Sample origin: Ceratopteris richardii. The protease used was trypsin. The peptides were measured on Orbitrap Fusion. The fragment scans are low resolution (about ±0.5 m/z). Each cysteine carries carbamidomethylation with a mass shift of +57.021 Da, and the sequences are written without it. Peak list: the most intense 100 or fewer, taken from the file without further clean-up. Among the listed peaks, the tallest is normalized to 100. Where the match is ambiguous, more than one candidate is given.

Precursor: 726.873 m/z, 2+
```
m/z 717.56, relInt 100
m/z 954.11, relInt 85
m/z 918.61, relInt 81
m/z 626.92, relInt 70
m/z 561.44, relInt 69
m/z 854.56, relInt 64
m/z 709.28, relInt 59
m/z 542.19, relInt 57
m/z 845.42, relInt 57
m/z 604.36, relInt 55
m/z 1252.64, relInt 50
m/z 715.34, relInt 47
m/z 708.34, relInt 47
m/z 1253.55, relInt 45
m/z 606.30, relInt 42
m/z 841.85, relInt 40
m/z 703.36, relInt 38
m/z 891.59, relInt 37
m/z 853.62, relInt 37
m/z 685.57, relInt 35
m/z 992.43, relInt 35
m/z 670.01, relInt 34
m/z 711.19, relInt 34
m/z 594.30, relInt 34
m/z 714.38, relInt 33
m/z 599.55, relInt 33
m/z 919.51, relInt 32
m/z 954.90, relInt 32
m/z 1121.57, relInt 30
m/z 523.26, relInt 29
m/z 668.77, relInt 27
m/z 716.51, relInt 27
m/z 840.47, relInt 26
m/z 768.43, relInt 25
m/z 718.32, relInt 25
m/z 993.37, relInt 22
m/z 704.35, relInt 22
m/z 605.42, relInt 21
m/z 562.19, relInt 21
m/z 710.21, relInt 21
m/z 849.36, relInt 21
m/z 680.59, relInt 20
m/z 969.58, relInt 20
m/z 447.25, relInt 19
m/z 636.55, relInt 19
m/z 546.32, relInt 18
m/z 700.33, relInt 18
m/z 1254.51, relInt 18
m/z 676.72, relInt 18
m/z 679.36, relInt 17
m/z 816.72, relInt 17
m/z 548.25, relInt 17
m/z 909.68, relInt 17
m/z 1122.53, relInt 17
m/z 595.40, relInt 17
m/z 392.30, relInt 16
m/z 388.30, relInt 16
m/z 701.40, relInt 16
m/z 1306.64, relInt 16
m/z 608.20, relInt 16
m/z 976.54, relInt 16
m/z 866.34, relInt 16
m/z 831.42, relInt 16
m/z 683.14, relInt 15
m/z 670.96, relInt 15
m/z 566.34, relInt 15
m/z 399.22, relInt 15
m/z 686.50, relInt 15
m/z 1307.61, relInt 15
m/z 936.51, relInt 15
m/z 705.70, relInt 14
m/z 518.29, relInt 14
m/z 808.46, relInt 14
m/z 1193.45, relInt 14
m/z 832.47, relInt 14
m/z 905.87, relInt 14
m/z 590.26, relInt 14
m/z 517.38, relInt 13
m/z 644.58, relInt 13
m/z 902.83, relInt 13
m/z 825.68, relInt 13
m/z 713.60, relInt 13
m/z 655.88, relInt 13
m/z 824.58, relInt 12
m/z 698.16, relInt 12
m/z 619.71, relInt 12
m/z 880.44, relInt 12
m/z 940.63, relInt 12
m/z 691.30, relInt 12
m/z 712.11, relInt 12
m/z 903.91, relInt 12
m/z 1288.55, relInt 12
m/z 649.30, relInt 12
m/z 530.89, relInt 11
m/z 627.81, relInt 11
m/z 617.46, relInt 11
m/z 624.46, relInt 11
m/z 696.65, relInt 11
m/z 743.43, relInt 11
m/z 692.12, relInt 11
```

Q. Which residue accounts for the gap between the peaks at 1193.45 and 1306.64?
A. Between the peaks lies a gap of 113.19, matching leucine or isoleucine (L/I), for which the residue mass is 113.08.

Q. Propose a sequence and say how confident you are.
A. TVMEFLQSEGAIK
Chance of being right: 99%

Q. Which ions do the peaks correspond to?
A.
ion	m/z
y4	388.30
y5	517.38
y6	604.36
y8	845.42
y9	992.43
y10	1121.57
y10(2+)	561.44
y11	1252.64
y11(2+)	626.92
b5	608.20
b7	849.36
b8	936.51
b11	1193.45
b12	1306.64
b5-18	590.26
b6-18	703.36
b7-18	831.42
b12-18	1288.55
precursor-18(2+)	717.56
y6 isotope	605.42
b6-18 isotope	704.35
y9 isotope	993.37
y11 isotope	1253.55
b12 isotope	1307.61

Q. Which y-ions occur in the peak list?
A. y4, y5, y6, y8, y9, y10 and y11.

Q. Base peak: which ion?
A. m/z 717.56: precursor-18(2+), the whole peptide after loss of water.

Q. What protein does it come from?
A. Uncharacterized protein (KP509_04G082400, A0A8T2UUV7), residues 540 to 552.